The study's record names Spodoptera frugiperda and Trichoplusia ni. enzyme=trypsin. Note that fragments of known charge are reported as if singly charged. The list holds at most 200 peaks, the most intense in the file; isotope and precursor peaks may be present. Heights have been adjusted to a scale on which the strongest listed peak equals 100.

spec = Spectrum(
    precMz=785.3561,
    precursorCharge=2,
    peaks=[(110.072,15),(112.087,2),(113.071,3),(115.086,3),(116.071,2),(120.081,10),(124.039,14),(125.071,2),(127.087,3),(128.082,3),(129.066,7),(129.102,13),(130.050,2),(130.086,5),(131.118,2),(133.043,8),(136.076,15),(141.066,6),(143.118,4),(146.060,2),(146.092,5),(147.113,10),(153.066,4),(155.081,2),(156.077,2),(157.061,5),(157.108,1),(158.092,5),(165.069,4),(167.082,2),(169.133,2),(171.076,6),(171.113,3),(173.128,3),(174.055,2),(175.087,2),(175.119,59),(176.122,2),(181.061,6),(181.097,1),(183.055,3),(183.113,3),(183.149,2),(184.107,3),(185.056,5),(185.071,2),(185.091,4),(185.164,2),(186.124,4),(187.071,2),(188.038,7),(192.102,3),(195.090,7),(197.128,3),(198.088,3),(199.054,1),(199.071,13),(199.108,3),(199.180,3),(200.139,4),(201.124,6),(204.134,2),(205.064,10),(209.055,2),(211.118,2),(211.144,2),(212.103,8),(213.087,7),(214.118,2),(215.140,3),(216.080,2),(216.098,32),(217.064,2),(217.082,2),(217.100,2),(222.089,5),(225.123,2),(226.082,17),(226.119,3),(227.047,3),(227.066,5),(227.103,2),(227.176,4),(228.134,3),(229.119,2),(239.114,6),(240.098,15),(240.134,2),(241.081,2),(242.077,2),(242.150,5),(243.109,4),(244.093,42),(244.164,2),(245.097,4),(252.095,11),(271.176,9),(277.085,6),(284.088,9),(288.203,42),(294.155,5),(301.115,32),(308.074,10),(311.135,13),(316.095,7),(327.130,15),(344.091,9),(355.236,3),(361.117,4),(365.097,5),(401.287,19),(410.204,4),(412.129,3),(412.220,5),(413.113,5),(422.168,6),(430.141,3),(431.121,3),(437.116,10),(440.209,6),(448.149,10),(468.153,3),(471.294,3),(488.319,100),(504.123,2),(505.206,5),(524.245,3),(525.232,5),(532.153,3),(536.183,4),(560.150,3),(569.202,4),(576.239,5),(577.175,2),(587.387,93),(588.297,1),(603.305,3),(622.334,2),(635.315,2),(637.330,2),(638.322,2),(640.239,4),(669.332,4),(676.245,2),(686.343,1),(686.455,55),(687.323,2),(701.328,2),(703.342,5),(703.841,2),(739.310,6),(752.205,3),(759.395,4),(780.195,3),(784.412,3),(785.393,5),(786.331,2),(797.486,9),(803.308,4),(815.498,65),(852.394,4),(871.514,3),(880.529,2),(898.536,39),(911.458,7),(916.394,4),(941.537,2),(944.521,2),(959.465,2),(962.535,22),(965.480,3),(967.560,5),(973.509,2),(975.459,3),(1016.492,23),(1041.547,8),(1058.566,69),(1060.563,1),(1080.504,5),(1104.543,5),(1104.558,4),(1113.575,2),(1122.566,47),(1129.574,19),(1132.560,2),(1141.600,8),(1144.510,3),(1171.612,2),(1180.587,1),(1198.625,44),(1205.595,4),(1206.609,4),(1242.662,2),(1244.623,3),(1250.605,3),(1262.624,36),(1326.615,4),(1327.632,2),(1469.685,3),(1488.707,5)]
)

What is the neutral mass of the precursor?
1568.698 Da; that is (m/z − 1.00728) times 2.

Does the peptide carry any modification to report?
Yes; oxidation on M4, carbamidomethylation on C5 and oxidation on M6.

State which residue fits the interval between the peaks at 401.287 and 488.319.
It works out to 87.032, which fits serine (S) (residue mass 87.032).

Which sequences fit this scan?
1) NEGM[Oxidation]C[Carbamidomethyl]M[Oxidation]EVVSILR - 0.99

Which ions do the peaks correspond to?
112.087: immonium R-NH3, 133.043: immonium C(cam), 157.108: y1-H2O, 158.092: y1-NH3, 173.128: int(SI-CO), 175.119: y1, 176.122: y1 M+1, 183.113: int(SI-H2O), 187.071: int(EG), 199.180: int(IL-CO), 201.124: int(SI), 205.064: int(GM[Oxidation]), 216.098: a2, 217.100: a2 M+1, 226.082: b2-H2O, 227.066: b2-NH3, 227.176: int(IL), 229.119: int(EV), 244.093: b2, 245.097: b2 M+1, 271.176: y2-NH3, 277.085: int(M[Oxidation]E), 284.088: b3-NH3, 288.203: y2, 301.115: b3, 308.074: int(M[Oxidation]C[Carbamidomethyl]), 365.097: int(GM[Oxidation]C[Carbamidomethyl]), 401.287: y3, 430.141: b4-H2O, 431.121: b4-NH3, 437.116: int(C[Carbamidomethyl]M[Oxidation]E), 448.149: b4, 471.294: y4-NH3, 488.319: y4, 536.183: int(C[Carbamidomethyl]M[Oxidation]EV), 587.387: y5, 686.455: y6, 797.486: y7-H2O, 815.498: y7, 898.536: y8-CH4SO, 944.521: y8-H2O, 962.535: y8, 1058.566: y9-CH4SO, 1104.558: y9-H2O, 1122.566: y9, 1205.595: y10-CH4SO, 1206.609: y10-CH4SO M+1, 1262.624: y11-CH4SO, 1326.615: y11

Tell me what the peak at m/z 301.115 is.
m/z 301.115, ion b3, the first 3 residues (NEG), charge 1+.

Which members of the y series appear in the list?
y1, y2, y3, y4, y5, y6, y7, y8, y9 and y11.

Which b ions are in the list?
b2, b3 and b4.